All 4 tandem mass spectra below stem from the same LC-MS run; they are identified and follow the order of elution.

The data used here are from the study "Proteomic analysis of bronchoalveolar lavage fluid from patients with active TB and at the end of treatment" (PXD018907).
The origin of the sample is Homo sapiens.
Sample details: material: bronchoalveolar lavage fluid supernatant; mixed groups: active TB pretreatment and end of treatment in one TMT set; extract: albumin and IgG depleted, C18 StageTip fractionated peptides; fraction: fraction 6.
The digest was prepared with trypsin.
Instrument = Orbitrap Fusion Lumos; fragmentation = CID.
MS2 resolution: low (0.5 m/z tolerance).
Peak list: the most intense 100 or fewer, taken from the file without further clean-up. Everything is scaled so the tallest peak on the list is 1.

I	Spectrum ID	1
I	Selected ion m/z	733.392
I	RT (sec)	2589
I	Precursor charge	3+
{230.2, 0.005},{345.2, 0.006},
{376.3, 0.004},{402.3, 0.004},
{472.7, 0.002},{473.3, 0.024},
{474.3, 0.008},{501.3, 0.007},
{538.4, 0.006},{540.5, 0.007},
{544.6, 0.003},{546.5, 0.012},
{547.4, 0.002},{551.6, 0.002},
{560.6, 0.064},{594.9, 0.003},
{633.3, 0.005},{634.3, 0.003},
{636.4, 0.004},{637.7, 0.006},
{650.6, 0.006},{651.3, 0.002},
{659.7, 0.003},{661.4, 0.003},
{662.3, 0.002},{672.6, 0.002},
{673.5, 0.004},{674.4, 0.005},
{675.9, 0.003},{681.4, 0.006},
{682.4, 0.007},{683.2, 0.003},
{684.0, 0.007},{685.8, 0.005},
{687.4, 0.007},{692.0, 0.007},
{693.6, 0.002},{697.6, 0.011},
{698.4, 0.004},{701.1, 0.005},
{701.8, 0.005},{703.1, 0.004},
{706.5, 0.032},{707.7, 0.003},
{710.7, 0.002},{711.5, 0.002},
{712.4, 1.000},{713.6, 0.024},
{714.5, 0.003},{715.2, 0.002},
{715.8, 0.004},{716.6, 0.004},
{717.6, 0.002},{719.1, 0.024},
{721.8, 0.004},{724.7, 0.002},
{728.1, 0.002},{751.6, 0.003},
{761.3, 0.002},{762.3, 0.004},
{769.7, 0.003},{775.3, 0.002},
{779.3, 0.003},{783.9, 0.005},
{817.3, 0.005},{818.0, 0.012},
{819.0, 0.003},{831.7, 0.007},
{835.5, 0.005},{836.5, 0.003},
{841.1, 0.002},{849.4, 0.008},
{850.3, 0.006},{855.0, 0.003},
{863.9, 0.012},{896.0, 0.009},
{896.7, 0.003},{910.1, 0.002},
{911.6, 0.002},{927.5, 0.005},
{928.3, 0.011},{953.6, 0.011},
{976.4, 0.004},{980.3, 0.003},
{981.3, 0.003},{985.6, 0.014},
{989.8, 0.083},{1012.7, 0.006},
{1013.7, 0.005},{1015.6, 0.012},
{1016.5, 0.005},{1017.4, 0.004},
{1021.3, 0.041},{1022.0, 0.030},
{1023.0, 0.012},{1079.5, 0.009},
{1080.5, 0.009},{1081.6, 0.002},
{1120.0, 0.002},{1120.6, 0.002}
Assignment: [+229.1629]-DGVC[+57.0215]TK[+229.1629]PM[+15.9949]TTC[+57.0215]PK[+229.1629]
Estimated probability: 90%
Cleavages seen: 2 of 12
Explained peaks: y_8^2 (719.1); b_6^2 (560.6)

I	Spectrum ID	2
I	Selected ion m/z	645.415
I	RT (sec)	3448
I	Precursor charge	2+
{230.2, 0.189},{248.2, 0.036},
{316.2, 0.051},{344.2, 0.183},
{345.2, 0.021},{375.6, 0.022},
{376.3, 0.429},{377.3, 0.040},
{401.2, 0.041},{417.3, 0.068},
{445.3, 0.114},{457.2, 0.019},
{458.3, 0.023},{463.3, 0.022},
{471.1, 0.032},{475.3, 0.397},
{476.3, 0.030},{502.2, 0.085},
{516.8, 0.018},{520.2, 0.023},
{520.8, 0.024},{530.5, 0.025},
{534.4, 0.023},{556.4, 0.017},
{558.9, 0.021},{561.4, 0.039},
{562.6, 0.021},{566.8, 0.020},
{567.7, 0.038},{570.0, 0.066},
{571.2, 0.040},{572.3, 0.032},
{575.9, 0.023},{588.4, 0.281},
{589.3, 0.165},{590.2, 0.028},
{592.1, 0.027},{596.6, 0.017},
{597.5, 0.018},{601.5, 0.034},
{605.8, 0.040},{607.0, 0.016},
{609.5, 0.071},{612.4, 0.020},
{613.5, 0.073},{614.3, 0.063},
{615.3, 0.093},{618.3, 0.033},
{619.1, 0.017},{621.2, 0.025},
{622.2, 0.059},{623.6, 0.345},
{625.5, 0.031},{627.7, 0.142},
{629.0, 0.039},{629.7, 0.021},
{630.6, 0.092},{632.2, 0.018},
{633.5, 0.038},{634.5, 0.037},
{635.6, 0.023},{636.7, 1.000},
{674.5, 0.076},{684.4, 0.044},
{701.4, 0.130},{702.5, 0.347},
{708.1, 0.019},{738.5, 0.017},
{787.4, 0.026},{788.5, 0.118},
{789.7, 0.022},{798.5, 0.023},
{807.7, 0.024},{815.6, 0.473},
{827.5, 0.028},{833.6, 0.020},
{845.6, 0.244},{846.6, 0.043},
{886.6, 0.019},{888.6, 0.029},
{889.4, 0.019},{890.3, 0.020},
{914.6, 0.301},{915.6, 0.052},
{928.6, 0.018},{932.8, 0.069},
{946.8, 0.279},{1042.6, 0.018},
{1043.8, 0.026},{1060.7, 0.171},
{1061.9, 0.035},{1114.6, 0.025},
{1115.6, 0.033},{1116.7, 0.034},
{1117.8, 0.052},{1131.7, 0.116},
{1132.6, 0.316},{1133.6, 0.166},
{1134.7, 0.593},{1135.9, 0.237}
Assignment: [+229.1629]-NTGSLIVK[+229.1629]
Estimated probability: 99%
Cleavages seen: 7 of 7
Explained peaks: y_1 (376.3); y_2 (475.3); y_3 (588.4); y_4 (701.4); y_5 (788.5); y_6 (845.6); y_7 (946.8); b_1 (344.2); b_2 (445.3); b_3 (502.2); b_5 (702.5); b_6 (815.6); b_7 (914.6); y_2-NH3 (458.3); y_6-H2O (827.5); y_7-H2O (928.6); b_5-H2O (684.4); b_6-NH3 (798.5); a_1 (316.2); a_2 (417.3); a_4 (561.4); prec-H2O^2 (636.7); y_1 iso1 (377.3); y_2 iso1 (476.3); y_5 iso1 (789.7); y_6 iso1 (846.6); b_7 iso1 (915.6)

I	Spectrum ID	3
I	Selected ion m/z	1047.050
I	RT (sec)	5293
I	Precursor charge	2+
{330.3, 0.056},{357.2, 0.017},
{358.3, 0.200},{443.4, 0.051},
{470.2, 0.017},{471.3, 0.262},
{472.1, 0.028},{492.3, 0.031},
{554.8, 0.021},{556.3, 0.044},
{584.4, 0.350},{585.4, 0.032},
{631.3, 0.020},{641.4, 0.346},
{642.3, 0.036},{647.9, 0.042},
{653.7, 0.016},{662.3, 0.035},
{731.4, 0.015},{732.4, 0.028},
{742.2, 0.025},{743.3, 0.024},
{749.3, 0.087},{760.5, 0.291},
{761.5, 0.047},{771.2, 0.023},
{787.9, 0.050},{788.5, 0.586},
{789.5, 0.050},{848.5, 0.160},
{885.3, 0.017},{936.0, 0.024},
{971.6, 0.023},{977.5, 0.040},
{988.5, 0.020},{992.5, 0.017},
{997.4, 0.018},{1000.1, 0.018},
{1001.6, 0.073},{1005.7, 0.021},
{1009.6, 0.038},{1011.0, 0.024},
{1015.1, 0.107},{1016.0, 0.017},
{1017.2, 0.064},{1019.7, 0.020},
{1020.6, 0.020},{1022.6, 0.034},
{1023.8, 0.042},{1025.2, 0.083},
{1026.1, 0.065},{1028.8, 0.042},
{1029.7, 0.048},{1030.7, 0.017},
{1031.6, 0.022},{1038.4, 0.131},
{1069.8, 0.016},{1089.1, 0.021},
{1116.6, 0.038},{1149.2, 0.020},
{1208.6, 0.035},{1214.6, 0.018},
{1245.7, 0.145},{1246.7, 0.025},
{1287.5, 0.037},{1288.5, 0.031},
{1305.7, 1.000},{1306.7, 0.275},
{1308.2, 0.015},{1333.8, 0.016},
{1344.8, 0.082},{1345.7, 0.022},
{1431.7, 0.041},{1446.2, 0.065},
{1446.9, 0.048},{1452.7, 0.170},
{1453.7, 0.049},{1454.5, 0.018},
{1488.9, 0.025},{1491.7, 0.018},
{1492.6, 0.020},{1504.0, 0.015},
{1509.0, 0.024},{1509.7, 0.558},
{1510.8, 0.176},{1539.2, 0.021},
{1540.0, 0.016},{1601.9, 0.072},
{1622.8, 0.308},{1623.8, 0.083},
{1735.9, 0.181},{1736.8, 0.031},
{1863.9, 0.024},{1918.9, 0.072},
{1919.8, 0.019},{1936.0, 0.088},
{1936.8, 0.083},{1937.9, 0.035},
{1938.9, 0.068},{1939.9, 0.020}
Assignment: [+229.1629]-QLLGFPC[+57.0215]AEVSGLSTER
Estimated probability: 99%
Cleavages seen: 12 of 16
Explained peaks: y_4 (492.3); y_6 (662.3); y_7 (749.3); y_8 (848.5); y_9 (977.5); y_11 (1208.6); y_12 (1305.7); y_13 (1452.7); y_14 (1509.7); y_15 (1622.8); y_16 (1735.9); b_1 (358.3); b_2 (471.3); b_3 (584.4); b_4 (641.4); b_5 (788.5); b_8 (1116.6); b_9 (1245.7); b_10 (1344.8); b_11 (1431.7); b_13 (1601.9); b_16 (1918.9); y_7-NH3 (732.4); y_12-H2O (1287.5); y_14-H2O (1491.7); a_1 (330.3); a_2 (443.4); a_5 (760.5); prec-H2O^2 (1038.4); b_3 iso1 (585.4); b_4 iso1 (642.3); b_5 iso1 (789.5); b_9 iso1 (1246.7); y_12-H2O iso1 (1288.5); y_12 iso1 (1306.7); b_10 iso1 (1345.7); y_13 iso1 (1453.7); y_14 iso1 (1510.8); y_15 iso1 (1623.8); y_16 iso1 (1736.8); b_16 iso1 (1919.8)

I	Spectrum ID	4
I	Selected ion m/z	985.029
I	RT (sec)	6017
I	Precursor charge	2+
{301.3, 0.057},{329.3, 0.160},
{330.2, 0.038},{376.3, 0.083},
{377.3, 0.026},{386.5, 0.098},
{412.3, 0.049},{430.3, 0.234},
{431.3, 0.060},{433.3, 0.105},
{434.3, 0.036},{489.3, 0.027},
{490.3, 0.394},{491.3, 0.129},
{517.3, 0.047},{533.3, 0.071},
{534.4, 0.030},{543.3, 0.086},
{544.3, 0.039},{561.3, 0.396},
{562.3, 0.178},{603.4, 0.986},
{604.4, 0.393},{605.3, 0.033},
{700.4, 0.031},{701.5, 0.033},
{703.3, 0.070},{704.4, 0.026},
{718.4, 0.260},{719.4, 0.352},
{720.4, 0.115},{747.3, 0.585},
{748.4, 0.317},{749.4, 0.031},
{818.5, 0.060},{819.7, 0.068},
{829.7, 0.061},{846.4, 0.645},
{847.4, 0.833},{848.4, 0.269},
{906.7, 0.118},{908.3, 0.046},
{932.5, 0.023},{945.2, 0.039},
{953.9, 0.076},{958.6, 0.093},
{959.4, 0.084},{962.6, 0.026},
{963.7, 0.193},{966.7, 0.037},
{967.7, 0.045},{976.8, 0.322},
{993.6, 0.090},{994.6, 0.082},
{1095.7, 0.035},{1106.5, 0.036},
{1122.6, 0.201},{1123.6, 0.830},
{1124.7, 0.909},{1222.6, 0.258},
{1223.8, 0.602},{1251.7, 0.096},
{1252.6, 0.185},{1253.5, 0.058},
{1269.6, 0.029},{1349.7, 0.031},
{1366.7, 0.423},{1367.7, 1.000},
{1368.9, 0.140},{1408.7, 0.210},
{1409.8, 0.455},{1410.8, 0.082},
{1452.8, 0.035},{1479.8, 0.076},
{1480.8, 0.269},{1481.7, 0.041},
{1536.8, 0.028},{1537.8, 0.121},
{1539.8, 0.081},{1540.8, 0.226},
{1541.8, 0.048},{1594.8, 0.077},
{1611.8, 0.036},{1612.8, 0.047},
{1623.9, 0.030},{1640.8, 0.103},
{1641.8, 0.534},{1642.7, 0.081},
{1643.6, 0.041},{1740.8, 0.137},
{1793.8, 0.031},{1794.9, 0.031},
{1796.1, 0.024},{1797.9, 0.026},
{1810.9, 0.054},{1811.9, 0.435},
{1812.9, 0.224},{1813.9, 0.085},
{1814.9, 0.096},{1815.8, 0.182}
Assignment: [+229.1629]-VTMWVFEEDIGGK[+229.1629]
Estimated probability: 99%
Cleavages seen: 12 of 12
Explained peaks: y_1 (376.3); y_2 (433.3); y_3 (490.3); y_4 (603.4); y_5 (718.4); y_6 (847.4); y_8 (1123.6); y_9 (1222.6); y_10 (1408.7); y_11 (1539.8); y_12 (1640.8); b_1 (329.3); b_2 (430.3); b_3 (561.3); b_4 (747.3); b_5 (846.4); b_6 (993.6); b_7 (1122.6); b_8 (1251.7); b_9 (1366.7); b_10 (1479.8); b_11 (1536.8); y_5-H2O (700.4); y_5-NH3 (701.5); y_7-H2O (958.6); y_8-NH3 (1106.5); y_12-NH3 (1623.9); b_2-H2O (412.3); b_3-H2O (543.3); a_1 (301.3); a_3 (533.3); a_4 (719.4); a_5 (818.5); y_1 iso1 (377.3); b_2 iso1 (431.3); y_2 iso1 (434.3); y_3 iso1 (491.3); y_4 iso1 (604.4); b_4 iso1 (748.4); y_6 iso1 (848.4)